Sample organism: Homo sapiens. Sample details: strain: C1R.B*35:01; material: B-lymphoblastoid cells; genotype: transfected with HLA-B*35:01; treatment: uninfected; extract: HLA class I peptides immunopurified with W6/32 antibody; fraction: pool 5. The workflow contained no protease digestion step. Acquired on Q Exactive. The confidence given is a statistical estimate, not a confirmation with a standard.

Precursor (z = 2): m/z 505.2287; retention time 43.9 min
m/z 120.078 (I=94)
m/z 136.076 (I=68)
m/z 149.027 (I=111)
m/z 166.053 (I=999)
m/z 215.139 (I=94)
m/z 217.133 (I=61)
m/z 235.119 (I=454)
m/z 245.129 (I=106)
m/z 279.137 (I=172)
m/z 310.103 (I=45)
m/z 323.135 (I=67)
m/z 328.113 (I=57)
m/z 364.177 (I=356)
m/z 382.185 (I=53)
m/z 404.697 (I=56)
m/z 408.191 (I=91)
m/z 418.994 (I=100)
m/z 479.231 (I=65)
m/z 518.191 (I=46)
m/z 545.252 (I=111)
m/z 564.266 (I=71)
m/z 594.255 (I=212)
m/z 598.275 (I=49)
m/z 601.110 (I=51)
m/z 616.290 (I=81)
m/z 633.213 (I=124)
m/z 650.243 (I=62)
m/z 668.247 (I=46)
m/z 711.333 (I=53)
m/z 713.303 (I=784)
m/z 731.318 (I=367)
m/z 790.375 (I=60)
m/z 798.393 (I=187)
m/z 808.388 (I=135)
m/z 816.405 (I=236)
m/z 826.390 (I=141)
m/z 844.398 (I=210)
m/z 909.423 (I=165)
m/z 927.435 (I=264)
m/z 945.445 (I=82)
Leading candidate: HPFYADLM[+15.9949]
Chance of being right: 0.99
Competing matches: none in contention
PTMs: oxidation on M8
Formula: C47H64N10O13S
Monoisotopic mass: 1008.4375 Da
Intensity explained: 77%
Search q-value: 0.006
Organism: Homo sapiens
Residues whose order the peaks leave open: H1-P2
Peak labels: imm F (120.078); imm Y (136.076); y1 (166.053); y2-CH4SO (215.139); int. PF-CO (217.133); b2 (235.119); int. PF (245.129); y2 (279.137); b3-H2O (364.177); b3 (382.185); int. PFY (408.191); int. PFYA (479.231); b4 (545.252); y5-CH4SO (564.266); int. PFYAD (594.255); b5-H2O (598.275); b5 (616.290); y6-CH4SO (711.333); b6-H2O (713.303); b6 (731.318); y7-CH4SO (808.388); a7 (816.405); b7-H2O (826.390); b7 (844.398)